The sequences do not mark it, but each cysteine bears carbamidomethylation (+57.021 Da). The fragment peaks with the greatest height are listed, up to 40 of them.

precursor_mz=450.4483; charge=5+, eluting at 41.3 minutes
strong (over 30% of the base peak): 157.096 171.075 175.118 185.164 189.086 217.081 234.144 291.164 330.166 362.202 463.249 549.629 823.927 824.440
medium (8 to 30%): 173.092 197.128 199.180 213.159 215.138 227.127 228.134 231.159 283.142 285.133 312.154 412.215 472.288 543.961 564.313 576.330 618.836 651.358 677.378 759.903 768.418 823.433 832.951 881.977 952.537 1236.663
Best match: GVSEIVQNGKHFKFTITAGSK
Estimated probability: 99%
Elemental formula: C101H162N28O30
Mass error: +1.8 ppm
Matched intensity: 80%
Bonds covered: 12 of 20
Organism: Homo sapiens
Observed mass: 2247.205 Da
Stretches of unproven order: G1-V2, S3-I5, V6-Q7, N8-K10, H11-F12, S20-K21
Fragment annotation: 217.081 int(SE), 189.086 int(SE-CO), 824.440 y8, 463.249 y5, 362.202 y4, 291.164 y3, 185.164 int(IV-CO), 157.096 b2, 823.927 y15-NH3++, 234.144 y2, 330.166 int(SEI), 677.378 y7, 228.134 int(VQ), 576.330 y6, 768.418 y14++, 823.433 y15-H2O++, 285.133 int(HF), 952.537 y9, 213.159 int(IV), 215.138 int(TI), 618.836 y11++, 881.977 y16++, 759.903 y14-NH3++, 312.154 int(SEI-H2O), 197.128 int(TI-H2O), 1236.663 y11, 173.092 y4-NH3++

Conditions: The sample originates from Homo sapiens. Protease used: trypsin. The method of fragmentation was HCD.